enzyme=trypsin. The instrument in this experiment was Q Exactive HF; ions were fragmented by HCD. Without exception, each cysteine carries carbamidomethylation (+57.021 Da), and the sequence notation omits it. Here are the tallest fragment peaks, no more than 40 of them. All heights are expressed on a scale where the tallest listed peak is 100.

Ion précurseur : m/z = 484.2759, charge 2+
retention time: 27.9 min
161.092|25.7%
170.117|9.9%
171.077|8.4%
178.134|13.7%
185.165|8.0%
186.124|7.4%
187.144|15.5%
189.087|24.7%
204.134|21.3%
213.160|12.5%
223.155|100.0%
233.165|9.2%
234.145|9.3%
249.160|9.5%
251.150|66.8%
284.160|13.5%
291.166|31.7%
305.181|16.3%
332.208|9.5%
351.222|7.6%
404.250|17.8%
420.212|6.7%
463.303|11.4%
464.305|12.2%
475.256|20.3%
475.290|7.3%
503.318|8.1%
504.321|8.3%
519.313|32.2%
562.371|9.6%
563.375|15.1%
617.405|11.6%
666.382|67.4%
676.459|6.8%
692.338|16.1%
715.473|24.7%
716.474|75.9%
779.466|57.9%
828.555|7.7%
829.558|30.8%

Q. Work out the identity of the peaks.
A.
* 234.15 = y(2) +SK
* 305.18 = y(3) +A
* 519.31 = y(4) +K[+86.0368]
* 666.38 = y(5) +F
* 779.47 = y(6) +L
* 189.09 = b(2) +ST
* 171.08 = b(2)-H2O
* 284.16 = b(3)-H2O
* 161.09 = a(2)
* 475.29 = int LFK[+86.0368]

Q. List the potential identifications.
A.
* STLFK[+86.0368]ASK (confidence 0.90)

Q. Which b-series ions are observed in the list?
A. b2.

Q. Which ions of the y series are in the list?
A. y2, y3, y4, y5 and y6.

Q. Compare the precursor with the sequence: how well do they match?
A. The computed m/z is 484.2766; the error is therefore -1.4 ppm.

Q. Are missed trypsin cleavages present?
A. There are none.